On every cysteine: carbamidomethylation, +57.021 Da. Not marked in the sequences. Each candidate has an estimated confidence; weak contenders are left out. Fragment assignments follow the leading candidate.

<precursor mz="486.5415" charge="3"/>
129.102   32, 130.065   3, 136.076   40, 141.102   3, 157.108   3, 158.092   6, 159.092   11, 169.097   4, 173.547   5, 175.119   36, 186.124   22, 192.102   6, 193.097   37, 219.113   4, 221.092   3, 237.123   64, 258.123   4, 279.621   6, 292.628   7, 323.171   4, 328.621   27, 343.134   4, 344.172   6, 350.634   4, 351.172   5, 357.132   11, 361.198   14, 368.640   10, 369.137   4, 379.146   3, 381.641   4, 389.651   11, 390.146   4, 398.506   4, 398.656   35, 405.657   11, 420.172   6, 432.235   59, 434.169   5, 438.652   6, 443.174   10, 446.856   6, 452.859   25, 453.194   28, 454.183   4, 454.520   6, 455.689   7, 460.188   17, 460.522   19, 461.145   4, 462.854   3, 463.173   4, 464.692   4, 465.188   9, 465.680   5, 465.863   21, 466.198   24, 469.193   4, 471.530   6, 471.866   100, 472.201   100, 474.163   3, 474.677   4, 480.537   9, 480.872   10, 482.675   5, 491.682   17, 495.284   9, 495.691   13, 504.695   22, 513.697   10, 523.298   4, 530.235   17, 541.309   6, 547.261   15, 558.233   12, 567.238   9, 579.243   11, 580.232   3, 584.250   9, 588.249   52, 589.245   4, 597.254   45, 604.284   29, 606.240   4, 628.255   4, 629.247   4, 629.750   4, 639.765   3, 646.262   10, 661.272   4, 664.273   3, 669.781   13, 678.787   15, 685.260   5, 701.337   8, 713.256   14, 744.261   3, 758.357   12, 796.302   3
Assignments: y(1) = 175.119, y(2) = 361.198, y(3) = 432.235, y(4) = 547.261, y(5) = 604.284, y(6) = 701.337, y(6)(2+) = 351.172, y(7) = 758.357, y(9)(2+) = 504.695, y(11)(2+) = 597.254, y(11)(3+) = 398.506, y(12)(2+) = 678.787, y(12)(3+) = 452.859, b(6)(2+) = 350.634, b(7)(2+) = 379.146, b(10)(2+) = 513.697, y(1)-H2O = 157.108, y(1)-NH3 = 158.092, y(2)-NH3 = 344.172, y(4)-NH3 = 530.235, y(9)-H2O(2+) = 495.691, y(11)-H2O(2+) = 588.249, y(12)-H2O(2+) = 669.781, a(2) = 237.123, p-H2O(3+) = 480.537, Imm-Y = 136.076, Imm-W = 159.092, y(12)(3+) isotope = 453.194, p-H2O(3+) isotope = 480.872
First choice: TYGKPDGPGDAWR + a calcium ion in place of two protons (+37.947 Da) (site open)
Estimated probability: 0.90
Not ruled out: none in contention
Species: Homo sapiens

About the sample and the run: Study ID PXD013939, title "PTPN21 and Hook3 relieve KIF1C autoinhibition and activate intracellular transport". Taxonomy: Homo sapiens. Sample details: material: purified recombinant KIF1C-GFP; treatment: none (KIF1C alone); salt: 150 mM NaCl. Proteolysis: trypsin. Acquired on Orbitrap Fusion.